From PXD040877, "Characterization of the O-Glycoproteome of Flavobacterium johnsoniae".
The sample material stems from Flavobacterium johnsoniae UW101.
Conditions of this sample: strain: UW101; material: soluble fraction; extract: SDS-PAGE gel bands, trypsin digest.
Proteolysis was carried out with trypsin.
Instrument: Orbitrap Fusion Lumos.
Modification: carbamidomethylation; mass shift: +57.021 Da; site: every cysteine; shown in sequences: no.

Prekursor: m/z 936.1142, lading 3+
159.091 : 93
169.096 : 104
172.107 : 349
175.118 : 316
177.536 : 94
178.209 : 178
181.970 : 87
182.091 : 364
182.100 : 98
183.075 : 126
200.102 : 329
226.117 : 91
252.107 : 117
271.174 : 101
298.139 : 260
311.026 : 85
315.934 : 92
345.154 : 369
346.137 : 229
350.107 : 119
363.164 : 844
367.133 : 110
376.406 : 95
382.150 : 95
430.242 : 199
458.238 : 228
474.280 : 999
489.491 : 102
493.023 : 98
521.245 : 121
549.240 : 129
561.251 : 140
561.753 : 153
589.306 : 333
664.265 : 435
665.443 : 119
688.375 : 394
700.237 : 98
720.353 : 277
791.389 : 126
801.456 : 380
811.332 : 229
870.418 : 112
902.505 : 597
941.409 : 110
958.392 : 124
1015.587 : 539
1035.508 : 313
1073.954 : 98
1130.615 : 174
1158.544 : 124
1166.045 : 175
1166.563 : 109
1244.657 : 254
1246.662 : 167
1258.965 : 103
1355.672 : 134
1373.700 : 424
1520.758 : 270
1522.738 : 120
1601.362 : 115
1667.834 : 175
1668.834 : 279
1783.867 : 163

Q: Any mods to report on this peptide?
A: No, none to report.

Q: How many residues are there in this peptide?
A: Its length is 23 residues.

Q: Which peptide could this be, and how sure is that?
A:
- QAYLPAENHDFFENDLTLVDWLR (high)

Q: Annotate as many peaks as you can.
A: 175.12: y1; 474.28: y3; 589.31: y4; 688.38: y5; 801.46: y6; 902.51: y7; 1015.59: y8; 1130.62: y9; 1244.66: y10; 1373.70: y11; 1520.76: y12; 1667.83: y13; 1166.05: y19^2+; 200.10: b2; 363.16: b3; 271.17: y2-17; 182.09: b2-18; 183.08: b2-17; 345.15: b3-18; 346.14: b3-17; 458.24: b4-18; 561.25: b10-18^2+; 172.11: a2; 169.10: internal PA; 252.11: internal NH; 298.14: internal PAE; 367.13: internal NHD; 549.24: internal PAENH; 664.27: internal PAENHD; 159.09: imm(W); 561.75: b10-18^2+ isotope; 1668.83: y13 isotope

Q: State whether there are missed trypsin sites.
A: No missed cleavages.

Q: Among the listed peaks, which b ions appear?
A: b2 and b3.

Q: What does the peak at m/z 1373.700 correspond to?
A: Peak m/z 1373.700 -> y11: the last 11 residues (ENDLTLVDWLR), charge 1+.

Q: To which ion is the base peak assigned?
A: The ion y3 accounts for m/z 474.280: the last 3 residues (WLR), charge 1+.